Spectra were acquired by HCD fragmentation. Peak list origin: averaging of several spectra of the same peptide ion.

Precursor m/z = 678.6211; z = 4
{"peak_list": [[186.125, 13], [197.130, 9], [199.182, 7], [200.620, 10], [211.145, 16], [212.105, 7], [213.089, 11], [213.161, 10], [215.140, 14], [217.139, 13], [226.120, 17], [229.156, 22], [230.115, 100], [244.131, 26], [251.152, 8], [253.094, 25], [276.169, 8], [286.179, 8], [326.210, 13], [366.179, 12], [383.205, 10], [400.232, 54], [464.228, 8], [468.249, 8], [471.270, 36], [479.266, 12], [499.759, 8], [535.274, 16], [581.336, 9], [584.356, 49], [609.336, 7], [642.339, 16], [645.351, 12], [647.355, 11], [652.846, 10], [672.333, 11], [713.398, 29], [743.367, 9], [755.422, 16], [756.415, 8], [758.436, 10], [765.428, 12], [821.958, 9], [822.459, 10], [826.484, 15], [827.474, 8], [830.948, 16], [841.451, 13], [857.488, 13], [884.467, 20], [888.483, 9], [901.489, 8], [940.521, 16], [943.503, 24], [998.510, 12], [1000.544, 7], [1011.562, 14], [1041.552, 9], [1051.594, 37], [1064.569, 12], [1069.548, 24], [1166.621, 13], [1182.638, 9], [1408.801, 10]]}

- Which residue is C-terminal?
  Arginine (R).

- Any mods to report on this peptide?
  Modifications to report: none.

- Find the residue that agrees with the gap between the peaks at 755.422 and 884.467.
  Delta = 129.045; match: glutamate (E) (residue mass 129.043).

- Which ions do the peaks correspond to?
  400.232 y3 +PQR, 200.620 y3²⁺, 471.270 y4 +A, 584.356 y5 +L, 713.398 y6 +E, 826.484 y7 +L, 1051.594 y9 +PQ, 1166.621 y10 +D, 765.428 y13²⁺ +LIH, 857.488 y15²⁺ +AI, 642.339 b5, 755.422 b6 +L, 884.467 b7 +E, 998.510 b8 +N, 499.759 b8²⁺, 1069.548 b9 +A, 535.274 b9²⁺, 1182.638 b10 +I, 1408.801 b12 +LI, 830.948 b14²⁺ +HD, 943.503 b16²⁺ +PQ, 1064.569 b18²⁺ +LE, 383.205 y3-NH3, 1041.552 a9, 213.089 int. DP, 226.120 int. PQ, 251.152 int. IH, 253.094 int. HD, 366.179 int. IHD, 468.249 int. PQLE, 479.266 int. LIHD, 581.336 int. PQLEL, 756.415 b6 iso1, 827.474 y7 iso1

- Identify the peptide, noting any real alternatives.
  * AWRLDLENAILIHDPQLELAPQR	confident